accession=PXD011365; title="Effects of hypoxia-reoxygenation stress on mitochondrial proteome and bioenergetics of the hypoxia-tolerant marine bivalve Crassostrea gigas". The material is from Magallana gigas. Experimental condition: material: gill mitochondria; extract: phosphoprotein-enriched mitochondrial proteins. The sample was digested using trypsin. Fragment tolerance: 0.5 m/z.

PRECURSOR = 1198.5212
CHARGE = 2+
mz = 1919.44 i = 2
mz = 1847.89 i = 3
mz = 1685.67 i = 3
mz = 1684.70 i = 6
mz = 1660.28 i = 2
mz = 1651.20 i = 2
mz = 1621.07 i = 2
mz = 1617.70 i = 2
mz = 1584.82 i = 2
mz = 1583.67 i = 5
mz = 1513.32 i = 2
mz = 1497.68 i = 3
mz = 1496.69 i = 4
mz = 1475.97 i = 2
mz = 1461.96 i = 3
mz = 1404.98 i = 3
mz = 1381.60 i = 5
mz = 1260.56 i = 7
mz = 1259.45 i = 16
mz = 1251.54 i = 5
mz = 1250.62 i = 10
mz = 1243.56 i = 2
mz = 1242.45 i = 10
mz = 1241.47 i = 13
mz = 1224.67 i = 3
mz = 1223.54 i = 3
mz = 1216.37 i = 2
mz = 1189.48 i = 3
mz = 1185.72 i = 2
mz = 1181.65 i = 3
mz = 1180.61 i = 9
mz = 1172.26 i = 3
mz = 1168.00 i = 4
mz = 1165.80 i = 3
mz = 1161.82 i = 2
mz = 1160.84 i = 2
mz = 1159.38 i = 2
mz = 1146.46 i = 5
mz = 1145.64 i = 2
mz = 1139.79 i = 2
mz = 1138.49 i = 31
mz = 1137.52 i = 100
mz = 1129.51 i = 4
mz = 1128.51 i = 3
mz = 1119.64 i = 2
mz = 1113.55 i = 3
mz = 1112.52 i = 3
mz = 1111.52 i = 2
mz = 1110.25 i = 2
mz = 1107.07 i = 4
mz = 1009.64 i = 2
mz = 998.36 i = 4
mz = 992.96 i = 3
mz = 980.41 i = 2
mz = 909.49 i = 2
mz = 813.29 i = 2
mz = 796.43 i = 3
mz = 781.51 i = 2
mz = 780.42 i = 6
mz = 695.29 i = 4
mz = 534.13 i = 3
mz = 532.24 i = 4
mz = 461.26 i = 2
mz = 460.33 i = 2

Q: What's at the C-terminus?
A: R (arginine).

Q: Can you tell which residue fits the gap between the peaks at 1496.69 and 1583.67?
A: The match is serine (S): gap 86.98, residue mass 87.03.

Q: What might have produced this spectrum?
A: QFSDAYTSDMIPMEFVNNMR
How sure: 99%
Competing matches: none

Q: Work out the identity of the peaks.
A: 1137.52 (y9+), 1138.49 (y9+ M+1), 1259.45 (b11+), 1241.47 (b11-H2O+), 1250.62 (y10+), 1260.56 (b11+ M+1), 780.42 (y6+), 1684.70 (y14+), 1583.67 (y13+), 1146.46 (b10+), 1381.60 (y11+), 1251.54 (y10+ M+1), 695.29 (b6-NH3+), 998.36 (b9-NH3+), 1129.51 (b10-NH3+), 1496.69 (y12+), 532.24 (b5-NH3+), 1685.67 (y14+ M+1), 796.43 (b7-NH3+), 1189.48 (p-H2O++), 1497.68 (y12+ M+1), 1847.89 (y15+), 534.13 (y4+), 1128.51 (b10-H2O+), 909.49 (y7+), 781.51 (y6+ M+1), 1584.82 (y13+ M+1)

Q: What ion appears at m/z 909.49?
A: m/z 909.49, ion y7+, the last 7 residues (EFVNNMR), charge 1+.

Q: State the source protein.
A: ATP-citrate synthase (CGI_10025561, K1RTR1), residues 952 to 971 (shared; other genes: 1).

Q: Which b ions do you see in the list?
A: b10 and b11.